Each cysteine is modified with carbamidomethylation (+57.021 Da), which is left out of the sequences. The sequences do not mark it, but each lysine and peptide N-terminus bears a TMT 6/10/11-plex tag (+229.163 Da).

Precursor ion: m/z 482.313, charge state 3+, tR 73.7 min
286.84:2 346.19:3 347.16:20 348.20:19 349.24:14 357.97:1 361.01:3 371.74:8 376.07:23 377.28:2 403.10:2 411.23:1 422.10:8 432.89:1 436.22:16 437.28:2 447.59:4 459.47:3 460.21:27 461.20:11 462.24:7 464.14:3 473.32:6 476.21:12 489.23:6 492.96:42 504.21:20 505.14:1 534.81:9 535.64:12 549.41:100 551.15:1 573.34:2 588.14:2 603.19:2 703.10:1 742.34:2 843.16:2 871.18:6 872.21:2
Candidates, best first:
- DKVALTLAR	very low
- GAERVITLK	very low
More than one sequence is compatible with the scan.
Labelled peaks for the first candidate: 492.96 b5^2; 460.21 y4; 461.20 y4 M+1; 534.81 b6-H2O^2

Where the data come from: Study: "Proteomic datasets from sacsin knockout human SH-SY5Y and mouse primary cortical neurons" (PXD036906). Biological source: Mus musculus. Enzymatic digestion was performed using trypsin. MS2 fragmentation method: CID. Fragment m/z values are accurate only to about 0.5.